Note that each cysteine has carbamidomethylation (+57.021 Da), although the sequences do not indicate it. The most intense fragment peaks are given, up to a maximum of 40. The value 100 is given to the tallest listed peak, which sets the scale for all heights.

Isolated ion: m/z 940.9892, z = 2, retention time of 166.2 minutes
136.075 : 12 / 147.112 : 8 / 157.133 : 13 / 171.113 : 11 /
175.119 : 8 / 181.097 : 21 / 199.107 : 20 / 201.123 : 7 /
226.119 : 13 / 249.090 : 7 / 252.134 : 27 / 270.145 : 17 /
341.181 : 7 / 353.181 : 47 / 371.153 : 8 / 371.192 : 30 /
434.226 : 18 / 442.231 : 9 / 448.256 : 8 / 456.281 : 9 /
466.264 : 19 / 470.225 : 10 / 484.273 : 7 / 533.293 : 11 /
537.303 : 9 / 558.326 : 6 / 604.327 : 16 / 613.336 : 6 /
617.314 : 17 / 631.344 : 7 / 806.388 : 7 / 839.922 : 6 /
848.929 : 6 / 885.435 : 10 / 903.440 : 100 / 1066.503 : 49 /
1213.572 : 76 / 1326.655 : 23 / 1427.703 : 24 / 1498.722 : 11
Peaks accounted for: 136.075 is Y immonium, 147.112 is y_1, 157.133 is a_2, 171.113 is int(AV), 181.097 is int(PT-H2O), 199.107 is int(PT), 252.134 is int(PTA-H2O), 270.145 is int(PTA), 371.153 is int(PSDA), 371.192 is int(PTAT), 434.226 is y_4, 470.225 is int(PSDAV), 484.273 is int(PTATI), 533.293 is y_5, 537.303 is b_6-H2O, 604.327 is y_6, 631.344 is int(PTATIF), 806.388 is y_8, 839.922 is y_16-H2O(2+), 848.929 is y_16(2+), 885.435 is y_9-H2O, 903.440 is y_9, 1066.503 is y_10, 1213.572 is y_11, 1326.655 is y_12, 1427.703 is y_13
Suggested sequence: AIPTATIFYPSDAVSAEK [very high, 99%]
Theoretical neutral mass: 1879.9567 Da
Precursor error: +3.8 ppm
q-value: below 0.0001
Protein: Transketolase (tkta, E7F8S4)
Protein positions: 440-457
Neutral mass: 1879.964 Da
Stretches of unproven order: A1-I2, P3-A5, S11-D12, S15-E17

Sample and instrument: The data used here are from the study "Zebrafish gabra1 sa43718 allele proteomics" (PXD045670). Taxonomy: Danio rerio. Conditions of this sample: material: whole brain homogenate. Proteolysis: trypsin. For these measurements the instrument was Q Exactive.